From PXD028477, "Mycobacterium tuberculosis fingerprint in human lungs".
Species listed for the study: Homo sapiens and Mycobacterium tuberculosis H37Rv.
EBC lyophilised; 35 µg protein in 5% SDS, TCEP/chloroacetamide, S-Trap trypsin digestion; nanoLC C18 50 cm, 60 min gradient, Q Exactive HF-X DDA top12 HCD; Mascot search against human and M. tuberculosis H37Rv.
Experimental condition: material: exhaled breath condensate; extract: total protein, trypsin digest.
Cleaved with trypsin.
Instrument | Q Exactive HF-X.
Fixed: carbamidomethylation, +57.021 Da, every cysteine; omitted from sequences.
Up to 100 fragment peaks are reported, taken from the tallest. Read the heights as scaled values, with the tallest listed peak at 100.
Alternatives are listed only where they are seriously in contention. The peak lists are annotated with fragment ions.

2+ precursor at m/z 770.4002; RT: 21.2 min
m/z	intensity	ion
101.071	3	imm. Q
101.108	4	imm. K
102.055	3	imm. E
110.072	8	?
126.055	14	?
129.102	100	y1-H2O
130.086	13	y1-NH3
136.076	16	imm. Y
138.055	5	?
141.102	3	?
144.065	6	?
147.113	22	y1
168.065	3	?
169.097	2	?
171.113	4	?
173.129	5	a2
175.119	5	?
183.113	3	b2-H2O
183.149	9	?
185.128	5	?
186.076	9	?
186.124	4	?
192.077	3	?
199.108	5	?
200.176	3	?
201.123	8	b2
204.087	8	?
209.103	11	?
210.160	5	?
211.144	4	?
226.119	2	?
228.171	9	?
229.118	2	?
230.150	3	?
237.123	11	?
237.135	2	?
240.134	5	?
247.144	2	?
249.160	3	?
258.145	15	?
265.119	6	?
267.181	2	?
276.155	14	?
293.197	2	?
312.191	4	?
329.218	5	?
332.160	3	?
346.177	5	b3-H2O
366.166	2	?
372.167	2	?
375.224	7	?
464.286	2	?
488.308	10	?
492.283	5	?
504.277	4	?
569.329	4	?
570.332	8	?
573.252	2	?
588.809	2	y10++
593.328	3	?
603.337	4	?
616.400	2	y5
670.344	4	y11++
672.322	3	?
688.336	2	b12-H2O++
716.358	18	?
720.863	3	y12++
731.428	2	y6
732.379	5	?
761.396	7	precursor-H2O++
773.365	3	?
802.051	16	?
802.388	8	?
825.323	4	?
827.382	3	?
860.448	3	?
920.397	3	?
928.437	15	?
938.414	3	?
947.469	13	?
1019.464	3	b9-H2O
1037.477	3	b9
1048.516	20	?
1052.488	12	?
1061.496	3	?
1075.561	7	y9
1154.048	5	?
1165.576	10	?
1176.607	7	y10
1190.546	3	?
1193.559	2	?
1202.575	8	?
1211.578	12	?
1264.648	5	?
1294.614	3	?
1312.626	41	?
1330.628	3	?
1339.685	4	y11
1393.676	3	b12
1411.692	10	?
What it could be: {"VTYTSQEDLVEKK": 0.70, "VTYTSQEDLVKEK": 0.30}
Two adjacent residues could be the other way round.
Measured neutral mass: 1538.786 Da